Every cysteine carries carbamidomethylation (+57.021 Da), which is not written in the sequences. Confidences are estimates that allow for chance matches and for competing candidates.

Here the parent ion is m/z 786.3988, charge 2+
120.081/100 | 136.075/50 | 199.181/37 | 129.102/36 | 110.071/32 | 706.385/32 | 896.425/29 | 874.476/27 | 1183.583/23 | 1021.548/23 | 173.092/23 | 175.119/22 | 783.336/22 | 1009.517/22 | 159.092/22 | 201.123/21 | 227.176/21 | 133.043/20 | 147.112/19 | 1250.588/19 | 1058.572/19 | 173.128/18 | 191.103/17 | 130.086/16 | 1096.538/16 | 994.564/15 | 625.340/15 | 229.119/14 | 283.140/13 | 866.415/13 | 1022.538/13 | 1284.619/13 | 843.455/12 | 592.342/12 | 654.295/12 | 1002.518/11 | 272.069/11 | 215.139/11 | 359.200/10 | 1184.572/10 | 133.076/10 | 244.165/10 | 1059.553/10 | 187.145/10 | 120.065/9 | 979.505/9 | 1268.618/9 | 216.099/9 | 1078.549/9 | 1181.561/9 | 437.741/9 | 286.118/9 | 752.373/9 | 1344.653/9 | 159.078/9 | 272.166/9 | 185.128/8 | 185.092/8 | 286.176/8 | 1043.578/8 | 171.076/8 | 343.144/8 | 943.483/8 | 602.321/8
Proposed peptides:
1. VELLHNPAFCSLAT - 99%
Formula: C70H110N18O21S
Calculated monoisotopic mass: 1570.7814 Da
Backbone bonds with an ion: 9 of 13
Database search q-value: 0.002
Source protein: Complement C3 (C3, P01024)
Location: 864-877
Species: Homo sapiens
Interpreted peaks:
| m/z | ion |
|---|---|
| 120.065 | y1 |
| 191.103 | y2 |
| 866.415 | y8 |
| 229.119 | b2 |
| 592.342 | b5 |
| 706.385 | b6 |
| 874.476 | b8 |
| 437.741 | b8 2+ |
| 1021.548 | b9 |
| 1181.561 | b10 |
| 1268.618 | b11 |
| 173.092 | y2-H2O |
| 286.176 | y3-H2O |
| 1250.588 | b11-H2O |
| 201.123 | a2 |
| 283.140 | int. NPA |
| 110.071 | imm(H) |
| 120.081 | imm(F) |
| 133.043 | imm(C(cam)) |

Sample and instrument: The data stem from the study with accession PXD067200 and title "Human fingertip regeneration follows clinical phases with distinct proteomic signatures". The sample was prepared from Homo sapiens. Recorded for this sample: material: wound fluid; clinical group: fingertip amputation wound; treatment: silicone finger cap. The proteins had been digested by trypsin. Tandem mass spectra were obtained on Q Exactive HF.